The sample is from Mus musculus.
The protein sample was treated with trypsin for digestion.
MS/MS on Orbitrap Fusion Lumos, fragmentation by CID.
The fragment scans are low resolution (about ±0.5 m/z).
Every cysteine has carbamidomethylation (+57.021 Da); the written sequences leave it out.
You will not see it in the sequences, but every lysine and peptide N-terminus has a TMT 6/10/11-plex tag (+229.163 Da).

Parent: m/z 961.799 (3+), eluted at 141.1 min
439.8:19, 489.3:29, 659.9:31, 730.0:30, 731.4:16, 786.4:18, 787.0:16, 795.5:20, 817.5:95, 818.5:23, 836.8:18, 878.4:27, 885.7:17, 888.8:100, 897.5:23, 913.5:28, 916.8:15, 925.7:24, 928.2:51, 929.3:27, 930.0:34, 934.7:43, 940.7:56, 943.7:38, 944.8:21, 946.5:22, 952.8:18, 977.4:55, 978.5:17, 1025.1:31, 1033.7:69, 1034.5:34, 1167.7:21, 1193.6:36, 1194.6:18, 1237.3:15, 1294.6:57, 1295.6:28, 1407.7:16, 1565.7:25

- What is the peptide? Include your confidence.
  YNSHM[Oxidation]VPEDGTLTCSEPGIYVLR
Certainty: 99%

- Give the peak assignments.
  b5²⁺: 439.8
b6²⁺ or b2-H2O: 489.3
b9²⁺: 659.9
b11-H2O²⁺: 730.0
b4: 731.4
b12-H2O²⁺: 786.4
b12²⁺: 795.5
y7: 817.5
y7+i: 818.5
b13-H2O²⁺: 836.8
b5: 878.4
y8: 946.5
b6: 977.4
b6+i: 978.5
b16-H2O²⁺: 1025.1
y9: 1033.7
b19²⁺: 1167.7
y10: 1193.6
y10+i: 1194.6
y22-H2O²⁺: 1237.3
y11: 1294.6
y11+i: 1295.6
y12: 1407.7
y14: 1565.7

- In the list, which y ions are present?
  y7, y8, y9, y10, y11, y12 and y14.

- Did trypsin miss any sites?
  No missed cleavages.

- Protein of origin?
  SEC14-like protein 2 (Sec14l2, Q99J08), residues 342 to 364.